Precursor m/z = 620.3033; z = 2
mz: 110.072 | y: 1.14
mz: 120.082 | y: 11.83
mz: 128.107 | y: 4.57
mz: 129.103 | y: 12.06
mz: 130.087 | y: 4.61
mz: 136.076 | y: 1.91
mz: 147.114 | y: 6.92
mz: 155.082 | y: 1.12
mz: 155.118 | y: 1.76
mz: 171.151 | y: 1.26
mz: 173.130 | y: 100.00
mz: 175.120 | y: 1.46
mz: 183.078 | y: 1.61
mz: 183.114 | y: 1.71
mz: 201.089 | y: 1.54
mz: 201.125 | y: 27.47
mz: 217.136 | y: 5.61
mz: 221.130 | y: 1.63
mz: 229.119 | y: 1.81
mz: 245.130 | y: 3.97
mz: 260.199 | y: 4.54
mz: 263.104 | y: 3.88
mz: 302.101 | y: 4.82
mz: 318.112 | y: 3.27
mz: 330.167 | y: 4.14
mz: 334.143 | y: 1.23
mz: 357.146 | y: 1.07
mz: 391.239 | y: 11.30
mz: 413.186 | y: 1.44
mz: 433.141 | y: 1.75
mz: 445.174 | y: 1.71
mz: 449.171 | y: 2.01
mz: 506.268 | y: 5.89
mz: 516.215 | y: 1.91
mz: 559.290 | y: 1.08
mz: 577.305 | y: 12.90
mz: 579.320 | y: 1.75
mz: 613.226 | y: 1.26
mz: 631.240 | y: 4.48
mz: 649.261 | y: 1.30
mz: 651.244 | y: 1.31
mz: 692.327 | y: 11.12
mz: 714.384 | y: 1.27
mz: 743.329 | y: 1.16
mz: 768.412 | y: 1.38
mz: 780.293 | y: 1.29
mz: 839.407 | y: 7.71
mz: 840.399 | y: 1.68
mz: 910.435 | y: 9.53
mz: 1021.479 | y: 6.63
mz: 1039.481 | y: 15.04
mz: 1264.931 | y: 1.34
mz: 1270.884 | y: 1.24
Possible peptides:
* TVEAFDADMLK 0.99
Modified residues: none; Chemical formula: C54H86N12O19S; Theoretical neutral mass: 1238.5853 Da; Explained intensity: 85%; Backbone bonds with an ion: 9 of 10; Taxon: Homo sapiens
Peak assignments:
mz: 110.072 | y: 1.14 | ion: ?
mz: 120.082 | y: 11.83 | ion: imm. F
mz: 128.107 | y: 4.57 | ion: ?
mz: 129.103 | y: 12.06 | ion: y1-H2O
mz: 130.087 | y: 4.61 | ion: y1-NH3
mz: 136.076 | y: 1.91 | ion: ?
mz: 147.114 | y: 6.92 | ion: y1
mz: 155.082 | y: 1.12 | ion: ?
mz: 155.118 | y: 1.76 | ion: ?
mz: 171.151 | y: 1.26 | ion: ?
mz: 173.130 | y: 100.00 | ion: a2
mz: 175.120 | y: 1.46 | ion: ?
mz: 183.078 | y: 1.61 | ion: EA-H2O internal
mz: 183.114 | y: 1.71 | ion: b2-H2O
mz: 201.089 | y: 1.54 | ion: EA internal
mz: 201.125 | y: 27.47 | ion: b2
mz: 217.136 | y: 5.61 | ion: ?
mz: 221.130 | y: 1.63 | ion: ?
mz: 229.119 | y: 1.81 | ion: VE internal
mz: 245.130 | y: 3.97 | ion: ?
mz: 260.199 | y: 4.54 | ion: y2
mz: 263.104 | y: 3.88 | ion: FD internal
mz: 302.101 | y: 4.82 | ion: DAD internal
mz: 318.112 | y: 3.27 | ion: ADM internal
mz: 330.167 | y: 4.14 | ion: b3
mz: 334.143 | y: 1.23 | ion: AFD internal
mz: 357.146 | y: 1.07 | ion: ?
mz: 391.239 | y: 11.30 | ion: y3
mz: 413.186 | y: 1.44 | ion: ?
mz: 433.141 | y: 1.75 | ion: DADM internal
mz: 445.174 | y: 1.71 | ion: ?
mz: 449.171 | y: 2.01 | ion: FDAD internal
mz: 506.268 | y: 5.89 | ion: y4
mz: 516.215 | y: 1.91 | ion: ?
mz: 559.290 | y: 1.08 | ion: y5-H2O
mz: 577.305 | y: 12.90 | ion: y5
mz: 579.320 | y: 1.75 | ion: ?
mz: 613.226 | y: 1.26 | ion: ?
mz: 631.240 | y: 4.48 | ion: ?
mz: 649.261 | y: 1.30 | ion: ?
mz: 651.244 | y: 1.31 | ion: ?
mz: 692.327 | y: 11.12 | ion: y6
mz: 714.384 | y: 1.27 | ion: ?
mz: 743.329 | y: 1.16 | ion: ?
mz: 768.412 | y: 1.38 | ion: ?
mz: 780.293 | y: 1.29 | ion: ?
mz: 839.407 | y: 7.71 | ion: y7
mz: 840.399 | y: 1.68 | ion: ?
mz: 910.435 | y: 9.53 | ion: y8
mz: 1021.479 | y: 6.63 | ion: y9-H2O
mz: 1039.481 | y: 15.04 | ion: y9
mz: 1264.931 | y: 1.34 | ion: ?
mz: 1270.884 | y: 1.24 | ion: ?

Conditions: Source organism: Homo sapiens. Peptides were generated by digestion with trypsin. Fragmentation technique: HCD.